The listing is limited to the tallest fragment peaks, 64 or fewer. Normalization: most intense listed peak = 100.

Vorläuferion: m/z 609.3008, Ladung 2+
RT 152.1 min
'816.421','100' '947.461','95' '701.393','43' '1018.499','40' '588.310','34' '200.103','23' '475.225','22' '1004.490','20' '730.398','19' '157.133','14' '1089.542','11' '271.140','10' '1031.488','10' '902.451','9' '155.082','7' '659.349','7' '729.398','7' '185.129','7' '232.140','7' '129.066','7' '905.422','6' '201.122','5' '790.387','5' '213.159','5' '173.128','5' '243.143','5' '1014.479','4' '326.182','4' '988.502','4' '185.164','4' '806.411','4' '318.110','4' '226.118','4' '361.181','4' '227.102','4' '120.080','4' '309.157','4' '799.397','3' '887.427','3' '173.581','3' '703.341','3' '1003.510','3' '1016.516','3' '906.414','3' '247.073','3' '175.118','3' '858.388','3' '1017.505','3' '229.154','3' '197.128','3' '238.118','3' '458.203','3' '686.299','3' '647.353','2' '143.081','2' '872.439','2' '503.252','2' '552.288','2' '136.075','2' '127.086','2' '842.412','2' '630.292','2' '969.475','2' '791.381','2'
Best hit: GAAAMDLINEGR
ID confidence: confident, 99%
Modified residues: none | Monoisotopic mass: 1216.5870 Da | Bond coverage: 10 of 11 | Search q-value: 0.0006 | Precursor neutral mass: 1216.587 Da | Cleavage: one end was not made by the enzyme | Residues whose order the peaks leave open: G1-A2
What each peak is:
m/z 175.118: y1
m/z 232.140: y2
m/z 361.181: y3
m/z 475.225: y4
m/z 588.310: y5
m/z 701.393: y6
m/z 816.421: y7
m/z 947.461: y8
m/z 1018.499: y9
m/z 1089.542: y10
m/z 129.066: b2
m/z 200.103: b3
m/z 271.140: b4
m/z 630.292: b7
m/z 458.203: y4-NH3
m/z 799.397: y7-NH3
m/z 243.143: a4
m/z 143.081: int AA
m/z 247.073: int MD
m/z 318.110: int AMD

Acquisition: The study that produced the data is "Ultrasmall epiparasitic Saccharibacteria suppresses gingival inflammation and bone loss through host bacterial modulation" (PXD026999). The sample was sourced from Schaalia odontolytica. Sample conditions: material: cell wall; medium: brain heart infusion (BHI) broth; time: 24 h growth; extract: mutanolysin-released cell wall proteins. Peptides were generated by digestion with trypsin. Spectra were acquired on Orbitrap Fusion.